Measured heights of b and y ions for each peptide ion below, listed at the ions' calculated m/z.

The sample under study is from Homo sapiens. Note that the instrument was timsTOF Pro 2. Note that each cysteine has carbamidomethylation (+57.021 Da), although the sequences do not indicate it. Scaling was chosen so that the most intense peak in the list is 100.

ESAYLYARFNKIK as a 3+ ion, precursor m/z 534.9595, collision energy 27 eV
260.197 (35%) [y2]
388.292 (34%) [y3]
403.256 (30%) [y6(2+)]
438.774 (43%) [y7(2+)]
451.182 (27%) [b4]
520.306 (67%) [y8(2+)]
576.848 (75%) [y9(2+)]
658.380 (37%) [y10(2+)]
693.898 (100%) [y11(2+)]
737.414 (24%) [y12(2+)]
876.541 (15%) [y7]
1039.605 (16%) [y8]

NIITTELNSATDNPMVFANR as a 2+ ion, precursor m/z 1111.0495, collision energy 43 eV
341.218 (49%) [b3]
442.266 (40%) [b4]
507.267 (75%) [y4]
672.356 (82%) [b6]
834.429 (94%) [y7]
899.483 (58%) [b8]
948.472 (12%) [y8]
986.515 (12%) [b9]
1057.552 (67%) [b10]
1063.499 (100%) [y9]
1164.547 (30%) [y10]
1322.616 (63%) [y12]
1436.659 (73%) [y13]
1678.785 (27%) [y15]

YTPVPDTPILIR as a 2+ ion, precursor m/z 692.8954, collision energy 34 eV
288.203 (19%) [y2]
362.171 (20%) [b3]
461.239 (29%) [b4]
558.292 (14%) [b5]
611.424 (22%) [y5]
712.472 (25%) [y6]
774.367 (13%) [b7]
827.499 (47%) [y7]
924.551 (100%) [y8]
984.504 (14%) [b9]
1023.620 (29%) [y9]
1120.672 (17%) [y10]

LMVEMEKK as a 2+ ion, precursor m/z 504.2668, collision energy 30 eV
404.250 (11%) [y3]
473.243 (21%) [b4]
535.291 (70%) [y4]
664.333 (66%) [y5]
763.402 (57%) [y6]
894.442 (100%) [y7]

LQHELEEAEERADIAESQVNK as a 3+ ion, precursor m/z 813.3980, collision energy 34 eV
360.224 (56%) [y3]
379.209 (11%) [b3]
488.283 (64%) [y4]
508.251 (96%) [b4]
540.254 (90%) [b9(2+)]
575.315 (53%) [y5]
615.826 (40%) [y11(2+)]
621.336 (70%) [b5]
680.347 (93%) [y12(2+)]
704.357 (44%) [y6]
718.344 (78%) [b12(2+)]
744.868 (78%) [y13(2+)]
750.378 (9%) [b6]
775.394 (45%) [y7]
775.858 (46%) [b13(2+)]
844.908 (95%) [y15(2+)]
867.918 (95%) [b15(2+)]
879.421 (68%) [b7]
888.479 (24%) [y8]
909.429 (89%) [y16(2+)]
932.440 (52%) [b16(2+)]
950.458 (40%) [b8]
965.971 (81%) [y17(2+)]
1003.505 (12%) [y9]
1030.493 (100%) [y18(2+)]
1039.985 (68%) [b18(2+)]
1074.543 (31%) [y10]
1079.500 (87%) [b9]
1089.519 (52%) [b19(2+)]
1099.022 (91%) [y19(2+)]
1146.541 (45%) [b20(2+)]
1208.543 (12%) [b10]